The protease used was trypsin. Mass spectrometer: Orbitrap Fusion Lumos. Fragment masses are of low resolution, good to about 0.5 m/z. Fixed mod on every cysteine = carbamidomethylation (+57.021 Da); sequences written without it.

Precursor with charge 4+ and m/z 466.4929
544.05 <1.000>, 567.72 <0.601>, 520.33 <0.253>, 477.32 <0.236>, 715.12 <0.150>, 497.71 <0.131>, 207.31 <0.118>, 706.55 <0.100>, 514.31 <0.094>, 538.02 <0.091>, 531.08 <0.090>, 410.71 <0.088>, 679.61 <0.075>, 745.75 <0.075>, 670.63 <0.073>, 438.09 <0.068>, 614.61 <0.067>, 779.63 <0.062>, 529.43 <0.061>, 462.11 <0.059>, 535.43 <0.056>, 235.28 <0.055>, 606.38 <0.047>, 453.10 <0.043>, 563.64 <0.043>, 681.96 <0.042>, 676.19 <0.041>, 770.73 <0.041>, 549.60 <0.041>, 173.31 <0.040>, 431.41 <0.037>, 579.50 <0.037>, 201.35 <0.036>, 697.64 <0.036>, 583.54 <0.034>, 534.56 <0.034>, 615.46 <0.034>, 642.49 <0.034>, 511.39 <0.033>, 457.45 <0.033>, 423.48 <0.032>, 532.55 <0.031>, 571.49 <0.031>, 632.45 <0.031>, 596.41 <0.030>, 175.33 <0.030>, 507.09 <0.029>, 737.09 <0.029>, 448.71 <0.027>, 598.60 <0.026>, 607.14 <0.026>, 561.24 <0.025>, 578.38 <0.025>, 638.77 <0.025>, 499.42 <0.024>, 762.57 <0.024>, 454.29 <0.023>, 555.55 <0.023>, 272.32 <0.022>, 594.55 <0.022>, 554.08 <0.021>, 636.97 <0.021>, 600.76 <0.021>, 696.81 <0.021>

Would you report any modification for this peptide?
No modifications to list.

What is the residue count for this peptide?
The peptide has 16 residues.

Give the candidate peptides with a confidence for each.
YAAEAEAAPLRRPYER - 98%

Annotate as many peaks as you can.
544.05 (y8^2), 410.71 (y10^3), 715.12 (y12^2), 477.32 (y12^3), 520.33 (y13^3), 567.72 (y15^3), 207.31 (a2)

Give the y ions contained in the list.
y8, y10, y12, y13 and y15.